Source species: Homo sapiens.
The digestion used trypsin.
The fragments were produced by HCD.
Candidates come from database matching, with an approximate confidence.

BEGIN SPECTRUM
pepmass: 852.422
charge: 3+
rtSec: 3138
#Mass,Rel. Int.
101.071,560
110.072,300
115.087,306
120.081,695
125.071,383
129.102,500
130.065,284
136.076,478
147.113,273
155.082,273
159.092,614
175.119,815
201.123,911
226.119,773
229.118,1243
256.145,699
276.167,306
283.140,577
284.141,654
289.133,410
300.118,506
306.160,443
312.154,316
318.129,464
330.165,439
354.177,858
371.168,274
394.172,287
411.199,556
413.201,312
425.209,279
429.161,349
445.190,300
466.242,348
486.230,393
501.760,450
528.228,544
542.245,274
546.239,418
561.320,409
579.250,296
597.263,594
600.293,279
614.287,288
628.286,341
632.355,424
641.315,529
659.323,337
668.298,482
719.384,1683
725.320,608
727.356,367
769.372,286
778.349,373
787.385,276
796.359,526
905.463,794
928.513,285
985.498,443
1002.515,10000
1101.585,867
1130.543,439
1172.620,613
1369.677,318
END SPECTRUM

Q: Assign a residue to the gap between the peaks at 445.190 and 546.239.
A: The residue matching the gap of 101.049 is threonine (T), residue mass 101.048.

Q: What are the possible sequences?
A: VETDTIGAGEGPQQAVPWSAWVTR (prob. 99%)

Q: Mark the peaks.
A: Q immonium = 101.071, internal GP = 155.082, W immonium = 159.092, y1 = 175.119, a2 = 201.123, internal PQ = 226.119, b2 = 229.118, internal PW-CO = 256.145, y2 = 276.167, internal GPQ = 283.140, internal PW = 284.141, internal TDT-H2O = 300.118, b3-H2O = 312.154, internal TDT = 318.129, b3 = 330.165, internal PQQ = 354.177, internal PWS = 371.168, internal GPQQ = 411.199, b4 = 445.190, y8^2 = 501.760, b5-H2O = 528.228, b5 = 546.239, y4 = 561.320, internal PWSAW = 628.286, y5 = 632.355, b6-H2O = 641.315, b6 = 659.323, y6 = 719.384, internal PWSAWV = 727.356, b8-H2O = 769.372, b8 = 787.385, y7 = 905.463, y8-NH3 = 985.498, y8 = 1002.515, y9 = 1101.585, y10 = 1172.620

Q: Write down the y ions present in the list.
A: y1, y2, y4, y5, y6, y7, y8, y9 and y10.

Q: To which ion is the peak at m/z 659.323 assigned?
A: m/z 659.323 = b6; the first 6 residues (VETDTI), charge 1+.

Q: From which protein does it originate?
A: Transmembrane protein 239 (TMEM239, Q8WW34), residues 50 to 73.

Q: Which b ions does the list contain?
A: b2, b3, b4, b5, b6 and b8.